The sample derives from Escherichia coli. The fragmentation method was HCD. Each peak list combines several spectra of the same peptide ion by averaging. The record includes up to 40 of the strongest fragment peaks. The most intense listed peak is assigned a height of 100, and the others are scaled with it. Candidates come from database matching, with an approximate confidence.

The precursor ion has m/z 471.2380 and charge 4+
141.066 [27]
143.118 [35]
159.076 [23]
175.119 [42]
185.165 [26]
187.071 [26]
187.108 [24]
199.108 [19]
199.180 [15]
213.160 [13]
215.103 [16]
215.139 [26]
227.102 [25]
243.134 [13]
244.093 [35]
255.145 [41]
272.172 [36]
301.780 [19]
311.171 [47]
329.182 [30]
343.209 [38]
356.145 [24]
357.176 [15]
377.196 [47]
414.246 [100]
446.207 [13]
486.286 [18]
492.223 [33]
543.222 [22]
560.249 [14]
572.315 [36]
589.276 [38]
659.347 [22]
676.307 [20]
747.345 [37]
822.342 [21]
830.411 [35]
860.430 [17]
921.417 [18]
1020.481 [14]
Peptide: ADGINPEELLGNSSAAAPR
Certainty: very strong
Protein match: DNA-binding protein StpA (stpA, P0ACG1) | Location: 67-85
Assignments: 175.119 = y1, 272.172 = y2, 343.209 = y3, 414.246 = y4, 572.315 = y6, 659.347 = y7, 830.411 = y9, 187.071 = b2, 244.093 = b3, 357.176 = b4, 255.145 = y2-NH3, 159.076 = a2, 329.182 = a4, 199.108 = int PE-CO, 215.139 = int EL-CO, 227.102 = int PE, 243.134 = int EL, 311.171 = int AAAP, 356.145 = int PEE